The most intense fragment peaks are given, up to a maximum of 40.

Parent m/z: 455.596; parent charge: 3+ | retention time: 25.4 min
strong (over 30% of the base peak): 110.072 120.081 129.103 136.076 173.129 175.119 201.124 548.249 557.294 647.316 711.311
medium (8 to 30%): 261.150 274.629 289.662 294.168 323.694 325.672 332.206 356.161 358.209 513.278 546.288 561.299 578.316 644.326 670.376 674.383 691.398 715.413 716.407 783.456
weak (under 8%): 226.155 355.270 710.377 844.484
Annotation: y4 at 561.299; y5 +L at 674.383; y7 +GL at 844.484; b2 +RH at 294.168; b4(2+) +LN at 261.150; b5 +G at 578.316; b5(2+) at 289.662; b6 +L at 691.398; y1-18 at 129.103; Imm-H at 110.072
Best match: RHLNGLLEERK
Confidence: very high, 99%
Could also be: none in contention
Modifications: none; Monoisotopic mass: 1363.7684 Da; Backbone bonds with an ion: 5 of 10; Organism: Mus musculus; Precursor neutral mass: 1363.766 Da; Order taken from the database: R1-H2, L3-N4, E8-K11
Probably co-isolated: KLLPPSEK [z=2] - b3 at 355.270; y5 at 557.294; y6 at 670.376; y7 at 783.456

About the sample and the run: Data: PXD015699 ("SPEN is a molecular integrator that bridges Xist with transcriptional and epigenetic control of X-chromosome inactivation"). The sample was sourced from Mus musculus. Experimental condition: material: nuclear extract; extract: GFP-trap immunoprecipitate. Enzyme used for proteolysis: trypsin. The measurements used Q Exactive HF-X as the mass spectrometer and HCD for fragmentation.